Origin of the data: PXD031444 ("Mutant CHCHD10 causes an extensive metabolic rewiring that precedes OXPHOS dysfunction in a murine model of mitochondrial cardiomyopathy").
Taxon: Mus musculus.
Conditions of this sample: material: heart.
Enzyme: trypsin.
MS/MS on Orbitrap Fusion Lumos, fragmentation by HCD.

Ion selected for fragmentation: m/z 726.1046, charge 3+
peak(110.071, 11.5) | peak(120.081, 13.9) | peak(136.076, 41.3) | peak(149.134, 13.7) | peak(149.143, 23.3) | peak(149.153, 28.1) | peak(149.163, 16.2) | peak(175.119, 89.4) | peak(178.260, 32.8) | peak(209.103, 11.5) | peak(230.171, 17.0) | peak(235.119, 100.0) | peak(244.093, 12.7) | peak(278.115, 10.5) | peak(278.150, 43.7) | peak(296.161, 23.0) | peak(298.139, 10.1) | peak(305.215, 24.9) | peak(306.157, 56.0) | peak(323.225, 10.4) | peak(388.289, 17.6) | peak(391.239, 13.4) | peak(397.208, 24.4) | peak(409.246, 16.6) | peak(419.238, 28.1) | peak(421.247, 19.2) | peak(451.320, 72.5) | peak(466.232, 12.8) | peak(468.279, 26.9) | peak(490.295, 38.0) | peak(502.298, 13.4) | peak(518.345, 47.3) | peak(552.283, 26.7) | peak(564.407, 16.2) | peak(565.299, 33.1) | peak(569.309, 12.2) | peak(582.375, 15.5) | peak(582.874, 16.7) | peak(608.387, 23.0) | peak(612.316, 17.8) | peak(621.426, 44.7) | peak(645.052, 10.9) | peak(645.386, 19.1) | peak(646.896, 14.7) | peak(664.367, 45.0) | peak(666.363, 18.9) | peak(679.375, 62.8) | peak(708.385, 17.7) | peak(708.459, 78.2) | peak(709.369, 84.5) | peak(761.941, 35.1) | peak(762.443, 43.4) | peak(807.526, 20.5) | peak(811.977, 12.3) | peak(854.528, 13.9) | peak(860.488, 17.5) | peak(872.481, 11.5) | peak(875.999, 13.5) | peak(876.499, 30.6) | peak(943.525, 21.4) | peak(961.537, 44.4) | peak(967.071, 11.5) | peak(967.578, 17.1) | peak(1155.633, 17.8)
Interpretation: VPAPAEVPVTPPTLVSGLK(+304.21)
Est. probability: 99%
Mods: a TMTpro tag on K19
Monoisotopic mass: 2175.2839 Da
Precursor error: +3.7 ppm
Explained intensity: 33%
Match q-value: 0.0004
Source protein: Titin (Ttn, A2ASS6)
Location: 935-953
Species: Mus musculus
Precursor neutral mass: 2175.292 Da
Assignments: 451.320 [y1+], 564.407 [y2+], 621.426 [y3+], 708.459 [y4+], 807.526 [y5+], 608.387 [y9++], 565.299 [b6+], 664.367 [b7+], 860.488 [b9+], 961.537 [b10+], 1155.633 [b12+], 943.525 [b10-H2O+], 278.150 [internal TPP-H2O], 296.161 [internal TPP], 298.139 [internal PAE], 397.208 [internal PAEV], 409.246 [internal PPTL], 466.232 [internal PAPAE], 305.215 [whole tag]